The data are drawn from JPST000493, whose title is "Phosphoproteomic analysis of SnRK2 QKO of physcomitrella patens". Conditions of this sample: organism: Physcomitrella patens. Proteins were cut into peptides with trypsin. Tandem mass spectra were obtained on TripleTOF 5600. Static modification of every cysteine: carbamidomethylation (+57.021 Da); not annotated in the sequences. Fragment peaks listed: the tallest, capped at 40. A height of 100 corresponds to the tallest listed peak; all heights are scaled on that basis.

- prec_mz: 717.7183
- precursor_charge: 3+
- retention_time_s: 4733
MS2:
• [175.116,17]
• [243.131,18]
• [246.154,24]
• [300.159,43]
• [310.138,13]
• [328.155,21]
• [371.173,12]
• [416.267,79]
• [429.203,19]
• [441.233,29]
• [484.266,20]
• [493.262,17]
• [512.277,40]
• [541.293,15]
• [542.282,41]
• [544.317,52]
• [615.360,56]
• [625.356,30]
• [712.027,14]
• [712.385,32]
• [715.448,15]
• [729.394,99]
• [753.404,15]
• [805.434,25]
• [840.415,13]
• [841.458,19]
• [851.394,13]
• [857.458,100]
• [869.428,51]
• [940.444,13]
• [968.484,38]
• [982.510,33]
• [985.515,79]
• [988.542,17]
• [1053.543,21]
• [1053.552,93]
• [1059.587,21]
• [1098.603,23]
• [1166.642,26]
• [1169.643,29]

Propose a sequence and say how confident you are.
IGELEPTELAIQQNAQGLAR 0.99

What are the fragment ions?
175.116 = y1+; 246.154 = y2+; 300.159 = b3+; 416.267 = y4+; 441.233 = internal-LEPT; 493.262 = y9++; 541.293 = y10-NH3++; 542.282 = b5+; 544.317 = y5+; 615.360 = y6+; 625.356 = internal-PTELAI; 712.385 = y7-NH3+; 729.394 = y7+; 805.434 = y15++; 857.458 = y8+; 869.428 = b8+; 968.484 = y9-NH3+; 982.510 = b9+; 985.515 = y9+; 1053.543 = b10+; 1098.603 = y10+; 1166.642 = b11+; 1169.643 = y11+

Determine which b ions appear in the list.
b3, b5, b8, b9, b10 and b11.

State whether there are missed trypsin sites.
There are none.

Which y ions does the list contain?
y1, y2, y4, y5, y6, y7, y8, y9, y10, y11 and y15.

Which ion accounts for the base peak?
The peak at m/z 857.458 belongs to y8+, i.e. the last 8 residues (QNAQGLAR), charge 1+.